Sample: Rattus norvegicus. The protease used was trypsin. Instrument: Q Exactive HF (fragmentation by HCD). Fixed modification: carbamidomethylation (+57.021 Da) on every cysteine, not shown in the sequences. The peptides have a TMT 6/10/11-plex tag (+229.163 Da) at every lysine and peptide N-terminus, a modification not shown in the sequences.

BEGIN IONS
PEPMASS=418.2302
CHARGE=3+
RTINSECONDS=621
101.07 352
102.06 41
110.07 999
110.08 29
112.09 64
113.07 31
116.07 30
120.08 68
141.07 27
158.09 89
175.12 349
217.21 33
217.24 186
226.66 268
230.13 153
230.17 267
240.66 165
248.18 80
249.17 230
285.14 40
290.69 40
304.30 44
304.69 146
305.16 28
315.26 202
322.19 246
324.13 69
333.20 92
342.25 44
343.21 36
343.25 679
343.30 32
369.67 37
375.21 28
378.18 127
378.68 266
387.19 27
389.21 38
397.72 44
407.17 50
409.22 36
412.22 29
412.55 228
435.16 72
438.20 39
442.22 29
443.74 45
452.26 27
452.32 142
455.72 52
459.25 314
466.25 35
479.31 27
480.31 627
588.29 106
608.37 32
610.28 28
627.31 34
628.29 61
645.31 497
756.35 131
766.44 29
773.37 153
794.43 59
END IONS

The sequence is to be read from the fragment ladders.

Precursor: m/z 418.2302; charge: 3+; neutral mass: 1251.669 Da.

y ladder, starting at 19.018 for water plus a proton, read from the C-terminus:
y1 175.12: +156.10 = R
y2 322.19: +147.07 = F
y3 459.25: +137.06 = H
y4 588.29: +129.04 = E
y5 645.31: +57.02 = G
y6 773.37: +128.06 = Q
Last y ion to MH+: 479.31 = perhaps H + L/I, after taking off the terminal +229.16 (order unknown)

From the N-terminus, the b series, with one proton (1.007) as its origin:
b1 343.25: +342.24 = L/I with the terminal +229.16
b2 480.31: +137.06 = H
b3 608.37: +128.06 = Q
b(n) 794.43: +186.06 = perhaps W, or A + D, or E + G (order unknown)
From the final b ion to the full peptide (MH+, water subtracted): 440.24 = residues left unassigned

The match is the peptide IHQGEHFR. Its calculated mass is 1251.668 Da. These steps cannot tell L from I.

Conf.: secure, 99%
Peak identities: 101.07 immonium Q | 102.06 immonium E | 110.07 immonium H | 112.09 immonium R-NH3 | 120.08 immonium F | 158.09 y1-NH3 | 175.12 y1 | 230.13 y3^2+ | 230.17 cleaved tag | 240.66 b2^2+ | 285.14 internal-HF | 304.69 b3^2+ | 305.16 y2-NH3 | 315.26 a1 | 322.19 y2 | 324.13 internal-GEH | 333.20 b4^2+ | 343.25 b1 | 378.18 y6-H2O^2+ | 378.68 y6-NH3^2+ | 387.19 y6^2+ | 389.21 b5-NH3^2+ | 397.72 b5^2+ | 412.22 precursor-H2O^3+ | 412.55 precursor-NH3^3+ | 442.22 y3-NH3 | 452.32 a2 | 455.72 y7^2+ | 459.25 y3 | 466.25 b6^2+ | 480.31 b2 | 588.29 y4 | 608.37 b3 | 627.31 y5-H2O | 628.29 y5-NH3 | 645.31 y5 | 756.35 y6-NH3 | 766.44 a5 | 773.37 y6 | 794.43 b5